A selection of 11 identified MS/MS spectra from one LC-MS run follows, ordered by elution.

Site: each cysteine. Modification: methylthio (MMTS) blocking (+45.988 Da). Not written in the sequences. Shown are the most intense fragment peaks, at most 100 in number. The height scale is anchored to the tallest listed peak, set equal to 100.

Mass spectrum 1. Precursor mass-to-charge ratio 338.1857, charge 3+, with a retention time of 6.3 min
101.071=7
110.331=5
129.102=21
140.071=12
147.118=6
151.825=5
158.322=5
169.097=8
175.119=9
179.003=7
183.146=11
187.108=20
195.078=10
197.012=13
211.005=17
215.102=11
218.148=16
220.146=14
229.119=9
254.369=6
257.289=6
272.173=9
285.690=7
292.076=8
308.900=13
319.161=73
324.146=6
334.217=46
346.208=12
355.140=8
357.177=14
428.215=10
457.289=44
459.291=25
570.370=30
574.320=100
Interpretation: ETDPLGKPR
Confidence: near certain
Modifications: none | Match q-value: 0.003
What each peak is: {"175.119": "y1", "272.173": "y2", "457.289": "y4", "570.370": "y5", "285.690": "y5++", "334.217": "y6++"}

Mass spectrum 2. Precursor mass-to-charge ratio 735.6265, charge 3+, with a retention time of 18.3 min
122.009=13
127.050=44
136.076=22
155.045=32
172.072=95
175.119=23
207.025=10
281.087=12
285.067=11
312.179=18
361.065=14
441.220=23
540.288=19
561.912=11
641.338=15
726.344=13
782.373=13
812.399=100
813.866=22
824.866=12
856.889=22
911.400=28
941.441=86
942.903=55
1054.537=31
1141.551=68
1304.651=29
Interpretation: GNCGDSSSM[+15.9949]YSLEGNTVEHR
Confidence: near certain
Modifications: oxidation on M9 | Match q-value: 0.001
What each peak is: {"175.119": "y1", "312.179": "y2", "441.220": "y3", "540.288": "y4", "641.338": "y5", "812.399": "y7", "941.441": "y8", "1054.537": "y9", "1141.551": "y10", "726.344": "y12++", "856.889": "y15++", "942.903": "y17++", "172.072": "b2", "155.045": "b2-NH3", "361.065": "b4-NH3", "207.025": "internal CG", "136.076": "immonium Y"}

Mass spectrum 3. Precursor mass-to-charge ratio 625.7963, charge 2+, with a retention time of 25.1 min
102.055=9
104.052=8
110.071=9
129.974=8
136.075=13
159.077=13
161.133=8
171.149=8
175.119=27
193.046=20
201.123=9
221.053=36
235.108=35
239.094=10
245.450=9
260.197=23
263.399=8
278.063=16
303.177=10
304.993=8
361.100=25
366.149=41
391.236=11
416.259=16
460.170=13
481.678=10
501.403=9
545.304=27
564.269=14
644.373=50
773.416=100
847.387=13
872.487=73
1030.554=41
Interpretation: CAGTVEVEIQR
Confidence: near certain
Modifications: only the fixed ones | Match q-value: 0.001
What each peak is: {"175.119": "y1", "303.177": "y2", "416.259": "y3", "545.304": "y4", "644.373": "y5", "773.416": "y6", "872.487": "y7", "1030.554": "y9", "278.063": "b3", "361.100": "b4-H2O", "460.170": "b5-H2O", "193.046": "a2", "159.077": "internal GT", "201.123": "internal TV", "102.055": "immonium E"}

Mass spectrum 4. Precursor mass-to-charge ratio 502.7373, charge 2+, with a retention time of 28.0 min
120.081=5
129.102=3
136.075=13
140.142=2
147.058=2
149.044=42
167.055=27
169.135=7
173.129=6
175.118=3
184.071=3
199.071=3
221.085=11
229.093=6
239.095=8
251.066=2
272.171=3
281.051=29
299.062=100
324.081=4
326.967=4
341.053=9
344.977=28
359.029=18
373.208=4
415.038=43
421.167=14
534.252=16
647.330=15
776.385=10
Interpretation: NNELICPR
Confidence: very likely
Modifications: only the fixed ones | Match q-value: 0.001
What each peak is: {"175.118": "y1", "272.171": "y2", "421.167": "y3", "534.252": "y4", "647.330": "y5", "776.385": "y6", "229.093": "b2"}

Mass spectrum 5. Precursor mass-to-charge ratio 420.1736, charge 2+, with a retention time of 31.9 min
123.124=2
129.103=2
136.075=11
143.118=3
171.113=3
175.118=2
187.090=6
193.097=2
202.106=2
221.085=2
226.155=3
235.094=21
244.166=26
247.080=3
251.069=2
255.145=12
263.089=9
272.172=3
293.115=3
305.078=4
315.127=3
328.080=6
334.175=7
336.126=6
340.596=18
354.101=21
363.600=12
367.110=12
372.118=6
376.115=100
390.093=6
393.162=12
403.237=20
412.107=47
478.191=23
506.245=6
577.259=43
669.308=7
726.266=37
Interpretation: ICVGCPR
Confidence: near certain
Modifications: only the fixed ones | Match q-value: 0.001
What each peak is: {"175.118": "y1", "272.172": "y2", "478.191": "y4", "577.259": "y5", "263.089": "b2", "255.145": "y2-NH3", "235.094": "a2"}

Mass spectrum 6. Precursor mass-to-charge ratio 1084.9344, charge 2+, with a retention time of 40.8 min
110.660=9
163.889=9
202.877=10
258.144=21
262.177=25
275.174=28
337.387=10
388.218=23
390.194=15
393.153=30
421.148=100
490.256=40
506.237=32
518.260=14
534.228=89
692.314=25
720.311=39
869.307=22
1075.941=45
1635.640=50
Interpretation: [-17.0265]-QDGHLWCSTTSNYEQDQK
Confidence: very likely
Modifications: cyclisation to pyroglutamate on the N-terminus | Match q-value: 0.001
What each peak is: {"275.174": "y2", "390.194": "y3", "518.260": "y4", "1635.640": "y13", "421.148": "b4", "534.228": "b5", "720.311": "b6", "869.307": "b7", "258.144": "y2-NH3", "393.153": "a4", "506.237": "a5", "692.314": "a6", "1075.941": "precursor-H2O++"}

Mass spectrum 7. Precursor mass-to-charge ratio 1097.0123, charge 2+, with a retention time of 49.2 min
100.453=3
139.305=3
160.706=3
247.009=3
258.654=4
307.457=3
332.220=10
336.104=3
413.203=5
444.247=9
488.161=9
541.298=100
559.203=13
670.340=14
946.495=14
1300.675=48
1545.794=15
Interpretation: ELGCGAASGTPSGILYEPPAEK
Confidence: very likely
Modifications: only the fixed ones | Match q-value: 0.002
What each peak is: {"444.247": "y4", "541.298": "y5", "670.340": "y6", "946.495": "y8", "1300.675": "y12", "1545.794": "y15", "488.161": "b5-H2O", "559.203": "b6-H2O"}

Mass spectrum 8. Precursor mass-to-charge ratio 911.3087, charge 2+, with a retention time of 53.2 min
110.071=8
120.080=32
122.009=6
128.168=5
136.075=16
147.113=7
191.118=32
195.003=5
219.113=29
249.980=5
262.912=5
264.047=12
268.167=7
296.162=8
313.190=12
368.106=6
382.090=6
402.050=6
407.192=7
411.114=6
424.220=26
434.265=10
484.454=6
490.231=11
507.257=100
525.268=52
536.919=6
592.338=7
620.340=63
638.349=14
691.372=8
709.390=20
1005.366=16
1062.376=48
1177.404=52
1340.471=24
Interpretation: AFCNYDGGDCCTSTVK
Confidence: near certain
Modifications: only the fixed ones | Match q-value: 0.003
What each peak is: {"147.113": "y1", "434.265": "y4", "1005.366": "y9", "1062.376": "y10", "1177.404": "y11", "1340.471": "y12", "219.113": "b2", "368.106": "b3", "191.118": "a2", "120.080": "immonium F", "136.075": "immonium Y"}

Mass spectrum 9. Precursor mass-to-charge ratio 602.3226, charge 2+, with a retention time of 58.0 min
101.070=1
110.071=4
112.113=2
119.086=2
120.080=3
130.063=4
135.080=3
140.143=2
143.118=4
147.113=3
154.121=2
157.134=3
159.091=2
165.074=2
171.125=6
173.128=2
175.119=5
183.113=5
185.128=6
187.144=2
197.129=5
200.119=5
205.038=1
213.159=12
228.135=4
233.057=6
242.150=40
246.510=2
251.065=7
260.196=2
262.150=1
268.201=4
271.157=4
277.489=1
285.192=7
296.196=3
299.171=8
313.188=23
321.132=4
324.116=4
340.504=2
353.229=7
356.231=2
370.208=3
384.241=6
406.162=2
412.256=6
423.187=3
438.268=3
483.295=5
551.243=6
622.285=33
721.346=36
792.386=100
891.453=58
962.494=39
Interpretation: GALAVAVAQVCR
Confidence: near certain
Modifications: only the fixed ones | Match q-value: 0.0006
What each peak is: {"175.119": "y1", "324.116": "y2", "423.187": "y3", "551.243": "y4", "622.285": "y5", "721.346": "y6", "792.386": "y7", "891.453": "y8", "962.494": "y9", "242.150": "b3", "313.188": "b4", "412.256": "b5", "483.295": "b6", "406.162": "y3-NH3", "101.070": "a2", "285.192": "a4", "157.134": "internal AL-CO", "185.128": "internal AL", "228.135": "internal QV", "299.171": "internal VAQ", "370.208": "internal AVAQ"}

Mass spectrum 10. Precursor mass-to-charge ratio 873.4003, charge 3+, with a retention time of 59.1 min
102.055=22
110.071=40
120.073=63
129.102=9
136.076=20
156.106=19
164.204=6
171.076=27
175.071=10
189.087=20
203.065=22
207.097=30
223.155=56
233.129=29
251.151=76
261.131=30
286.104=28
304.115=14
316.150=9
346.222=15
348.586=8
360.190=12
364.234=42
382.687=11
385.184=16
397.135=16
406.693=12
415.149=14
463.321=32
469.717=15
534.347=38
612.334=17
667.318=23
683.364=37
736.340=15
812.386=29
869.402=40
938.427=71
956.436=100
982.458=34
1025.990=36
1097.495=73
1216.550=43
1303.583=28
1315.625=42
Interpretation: HIIVACEGSPYVPVHFDASVEDST
Confidence: very likely
Modifications: only the fixed ones | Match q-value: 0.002
What each peak is: {"207.097": "y2", "1303.583": "y12", "251.151": "b2", "364.234": "b3", "534.347": "b5", "812.386": "b7", "406.693": "b7++", "869.402": "b8", "956.436": "b9", "1216.550": "b11", "1315.625": "b12", "102.055": "y1-H2O", "189.087": "y2-H2O", "304.115": "y3-H2O", "346.222": "b3-H2O", "938.427": "b9-H2O", "469.717": "b9-H2O++", "982.458": "b18-H2O++", "1025.990": "b19-H2O++", "223.155": "a2", "175.071": "internal DS-CO", "203.065": "internal DS", "316.150": "internal SVE", "360.190": "internal PYV", "667.318": "internal PVHFDA", "110.071": "immonium H", "136.076": "immonium Y"}

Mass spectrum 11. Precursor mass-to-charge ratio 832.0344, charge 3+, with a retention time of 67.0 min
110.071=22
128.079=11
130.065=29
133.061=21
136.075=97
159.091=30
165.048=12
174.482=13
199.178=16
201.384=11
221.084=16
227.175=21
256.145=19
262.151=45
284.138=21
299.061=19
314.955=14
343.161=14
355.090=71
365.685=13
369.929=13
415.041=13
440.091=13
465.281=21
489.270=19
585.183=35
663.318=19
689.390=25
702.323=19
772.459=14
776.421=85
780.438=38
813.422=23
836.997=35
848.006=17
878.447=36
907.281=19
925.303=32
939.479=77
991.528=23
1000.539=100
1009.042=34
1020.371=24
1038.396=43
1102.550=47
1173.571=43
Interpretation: SGAGTEDSACIPWAYYSTVDQVK
Confidence: very likely
Modifications: only the fixed ones | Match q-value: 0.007
What each peak is: {"489.270": "y4", "689.390": "y6", "776.421": "y7", "939.479": "y8", "1102.550": "y9", "1173.571": "y10", "925.303": "b10", "1038.396": "b11", "1020.371": "b11-H2O", "343.161": "internal VDQ", "136.075": "immonium Y", "159.091": "immonium W"}

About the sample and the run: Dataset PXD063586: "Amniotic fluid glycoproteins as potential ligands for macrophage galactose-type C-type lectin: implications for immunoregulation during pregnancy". The sample was sourced from Homo sapiens. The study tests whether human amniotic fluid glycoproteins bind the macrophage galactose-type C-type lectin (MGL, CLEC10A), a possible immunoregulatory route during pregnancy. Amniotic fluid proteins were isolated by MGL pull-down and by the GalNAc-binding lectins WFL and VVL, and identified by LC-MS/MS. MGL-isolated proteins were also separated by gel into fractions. Sample details: material: amniotic fluid. Proteolytic enzyme: trypsin. The instrument in this experiment was Orbitrap Exploris 480.